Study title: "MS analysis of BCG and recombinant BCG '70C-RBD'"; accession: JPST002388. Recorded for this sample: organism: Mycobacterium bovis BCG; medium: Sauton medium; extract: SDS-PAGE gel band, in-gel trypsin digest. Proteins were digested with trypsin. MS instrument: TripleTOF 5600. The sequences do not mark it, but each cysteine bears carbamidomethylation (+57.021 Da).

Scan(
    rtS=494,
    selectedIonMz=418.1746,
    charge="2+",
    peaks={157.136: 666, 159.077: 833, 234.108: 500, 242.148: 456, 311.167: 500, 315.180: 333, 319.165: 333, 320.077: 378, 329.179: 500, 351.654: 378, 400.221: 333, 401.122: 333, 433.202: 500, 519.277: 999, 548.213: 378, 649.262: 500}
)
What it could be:
- DATDEER 99%
Modifications: none; Error: -1.1 ppm; Intensity explained: 33%; Backbone bonds with an ion: 3 of 6; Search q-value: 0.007; Precursor neutral mass: 834.335 Da
Identified fragments:
ion	m/z
a(2)	159.077
y(6)-H2O 2+	351.654
y(3)	433.202
y(4)	548.213
y(5)	649.262